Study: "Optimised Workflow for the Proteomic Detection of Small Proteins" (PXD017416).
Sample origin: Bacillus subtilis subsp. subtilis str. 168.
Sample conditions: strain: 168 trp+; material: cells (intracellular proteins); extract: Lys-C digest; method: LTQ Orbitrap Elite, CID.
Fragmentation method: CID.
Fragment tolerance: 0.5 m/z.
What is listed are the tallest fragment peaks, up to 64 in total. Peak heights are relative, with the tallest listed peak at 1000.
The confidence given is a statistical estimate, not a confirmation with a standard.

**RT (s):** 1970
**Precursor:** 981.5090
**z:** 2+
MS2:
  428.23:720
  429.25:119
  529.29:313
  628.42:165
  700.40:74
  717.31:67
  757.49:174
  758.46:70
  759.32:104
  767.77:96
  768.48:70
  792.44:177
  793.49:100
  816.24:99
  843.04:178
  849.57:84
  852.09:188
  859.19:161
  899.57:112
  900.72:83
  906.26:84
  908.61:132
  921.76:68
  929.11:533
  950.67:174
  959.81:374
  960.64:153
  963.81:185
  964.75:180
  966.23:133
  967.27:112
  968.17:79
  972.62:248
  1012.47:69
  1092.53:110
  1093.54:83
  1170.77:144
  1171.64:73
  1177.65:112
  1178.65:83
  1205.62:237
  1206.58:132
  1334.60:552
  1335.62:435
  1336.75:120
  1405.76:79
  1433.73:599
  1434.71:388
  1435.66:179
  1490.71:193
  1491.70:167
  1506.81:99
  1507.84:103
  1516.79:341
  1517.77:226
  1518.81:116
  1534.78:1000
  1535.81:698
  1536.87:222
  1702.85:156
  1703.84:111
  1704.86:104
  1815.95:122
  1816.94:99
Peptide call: MNYNIRGENIEVTPALK
Assignment confidence: almost certain
Modifications: none
Molecular formula: C85H140N24O27S
Error: -0.3 ppm
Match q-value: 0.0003
Source protein: Ribosome hibernation promotion factor (yvyD, P28368)
Species: Bacillus subtilis
Precursor neutral mass: 1961.003 Da
Order taken from the database: M1-N2, Y3-R6, E8-N9, P14-A15
Fragment assignments: 428.23 (y4), 529.29 (y5), 628.42 (y6), 757.49 (y7), 1170.77 (y11), 859.19 (y15++), 792.44 (b6), 849.57 (b7), 1092.53 (b9), 1205.62 (b10), 1334.60 (b11), 1433.73 (b12), 717.31 (b12++), 1534.78 (b13), 1702.85 (b15), 852.09 (b15++), 1815.95 (b16), 908.61 (b16++), 1516.79 (b13-H2O), 1177.65 (a10), 1405.76 (a12), 1506.81 (a13), 972.62 (p-H2O++), 429.25 (y4 isotope), 758.46 (y7 isotope), 793.49 (b6 isotope), 1093.54 (b9 isotope), 1171.64 (y11 isotope), 1206.58 (b10 isotope), 1335.62 (b11 isotope), 1434.71 (b12 isotope), 1535.81 (b13 isotope), 1703.84 (b15 isotope), 1816.94 (b16 isotope)